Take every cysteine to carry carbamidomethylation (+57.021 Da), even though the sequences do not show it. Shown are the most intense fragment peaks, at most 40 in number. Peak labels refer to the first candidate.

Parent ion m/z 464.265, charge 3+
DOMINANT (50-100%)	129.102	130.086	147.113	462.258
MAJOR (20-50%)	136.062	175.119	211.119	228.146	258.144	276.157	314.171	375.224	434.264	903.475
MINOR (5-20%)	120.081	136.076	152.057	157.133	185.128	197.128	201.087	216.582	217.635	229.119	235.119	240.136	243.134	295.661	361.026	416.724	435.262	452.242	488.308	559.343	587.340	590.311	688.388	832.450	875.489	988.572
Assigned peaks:
ion	m/z
y1 +K	147.113
y2 +E	276.157
y3 +V	375.224
y4 +I	488.308
y5 +A	559.343
y6 +E	688.388
b2 +AR	228.146
b4 +PH	462.258
b5 +Q	590.311
b5(2+)	295.661
b7 +LE	832.450
b7(2+)	416.724
b8 +A	903.475
b8(2+)	452.242
y1-18	129.102
y1-17	130.086
y2-18	258.144
b2-17	211.119
a4	434.264
a8	875.489
internal AI-28	157.133
internal AI	185.128
internal EA	201.087
internal VE	229.119
internal PH	235.119
internal LE	243.134
internal LEA	314.171
Ranked matches:
1) ARPHQLEAIVEK (99%)
Mods: none; Molecular formula: C61H103N19O18; Calculated mass: 1389.7728 Da; Cleavages seen: 9 of 11; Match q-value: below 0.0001; Protein: Exodeoxyribonuclease III (xthA, B4EXS8); Taxon: Proteus mirabilis; Order not fixed by the main ion series: A1-R2, P3-H4

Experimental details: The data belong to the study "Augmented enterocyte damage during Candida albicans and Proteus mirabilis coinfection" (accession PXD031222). The study covers Candida albicans and Proteus mirabilis HI4320. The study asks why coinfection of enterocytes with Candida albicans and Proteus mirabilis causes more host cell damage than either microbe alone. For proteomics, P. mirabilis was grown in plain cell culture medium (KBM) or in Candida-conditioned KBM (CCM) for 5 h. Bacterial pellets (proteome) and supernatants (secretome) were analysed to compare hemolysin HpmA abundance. Recorded for this sample: strain: HI4320; medium: KBM cell culture medium; treatment: none (unconditioned medium); time: 5 h. Proteolysis: trypsin. MS/MS acquired on Q Exactive HF.